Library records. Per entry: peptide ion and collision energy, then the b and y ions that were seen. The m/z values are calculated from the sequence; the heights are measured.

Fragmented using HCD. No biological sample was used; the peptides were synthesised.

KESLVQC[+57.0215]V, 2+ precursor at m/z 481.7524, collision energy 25
278.1169(999) = y2 | 685.3879(883) = b6
557.3293(699) = b5 | 406.1755(375) = y3
845.4186(366) = b7 | 423.2129(309) = b7++
343.1976(246) = b6++ | 118.0863(201) = y1
458.2609(200) = b4 | 505.2439(71) = y4
345.1768(58) = b3 | 258.1448(55) = b2
618.3279(21) = y5 | 279.1683(21) = b5++
705.3600(18) = y6

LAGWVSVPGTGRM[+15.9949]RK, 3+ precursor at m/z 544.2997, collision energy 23
602.3350(999) = y11++ | 723.8854(924) = y13++
552.8008(833) = y10++ | 185.1284(272) = b2
606.3504(236) = y4 | 759.4039(205) = y14++
695.3746(151) = y12++ | 428.2292(140) = b4
527.2977(95) = b5 | 459.7505(85) = y8++
242.1499(76) = b3 | 509.2847(71) = y9++
147.1128(28) = y1 | 663.3719(13) = y5

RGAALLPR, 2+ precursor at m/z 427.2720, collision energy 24
582.3722(999) = b6 | 697.4355(551) = y7
175.1190(484) = y1 | 469.2881(268) = b5
272.1717(207) = y2 | 679.4250(175) = b7
640.4141(84) = y6 | 569.3770(77) = y5
498.3398(70) = y4 | 385.2558(68) = y3
356.2041(45) = b4 | 214.1299(18) = b2
285.1670(11) = b3 | 291.6897(9) = b6++

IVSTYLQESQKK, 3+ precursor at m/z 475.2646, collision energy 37
860.4836(999) = y7 | 747.3995(804) = y6
619.3409(700) = y5 | 490.2984(614) = y4
1023.5469(461) = y8 | 213.1598(393) = b2
275.2078(386) = y2 | 147.1128(257) = y1
512.2771(200) = y8++ | 430.7455(185) = y7++
403.2664(142) = y3 | 606.3170(118) = y10++
562.8010(93) = y9++ | 1124.5946(70) = y9
1211.6266(54) = y10 | 374.2034(42) = y6++
564.3028(22) = b5 | 300.1918(21) = b3
245.6528(14) = y4++ | 655.8512(12) = y11++

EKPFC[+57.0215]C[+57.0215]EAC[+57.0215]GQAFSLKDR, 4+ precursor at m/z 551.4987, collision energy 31
591.2902(999) = y10++ | 511.2749(683) = y9++
626.8088(586) = y11++ | 836.4625(354) = y7
765.4254(349) = y6 | 618.3569(348) = y5
175.1190(256) = y1 | 418.7349(166) = y7++
1021.5425(141) = y9 | 691.3301(140) = y12++
649.2833(137) = y16+++ | 418.2408(130) = y3
771.3454(105) = y13++ | 531.3250(103) = y4
394.5292(102) = y10+++ | 290.1459(97) = y2
383.2163(97) = y6++ | 964.5211(85) = y8
482.7642(79) = y8++ | 851.3607(63) = y14++
567.9095(63) = y14+++ | 502.2660(60) = b4
951.3699(42) = b7 | 662.2966(42) = b5
258.1448(37) = b2 | 309.6821(36) = y5++
924.8950(27) = y15++ | 514.5660(26) = y13+++
476.1886(24) = b7++ | 822.3273(22) = b6
691.9816(18) = y17+++ | 1181.5731(18) = y10

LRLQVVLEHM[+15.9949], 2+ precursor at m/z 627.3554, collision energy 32
951.5986(999) = b8 | 544.8324(348) = b9++
303.1122(330) = y2 | 822.5560(289) = b7
709.4719(246) = b6 | 166.0532(138) = y1
610.4035(114) = b5 | 1088.6575(85) = b9
432.1548(63) = y3 | 545.2388(63) = y4
511.3351(38) = b4 | 644.3073(37) = y5
270.1924(36) = b2 | 355.2396(31) = b6++
984.5182(23) = y8 | 743.3756(21) = y6
411.7816(20) = b7++ | 383.2765(15) = b3
476.3029(14) = b8++ | 305.7054(8) = b5++
570.8134(8) = y9++ | 871.4342(6) = y7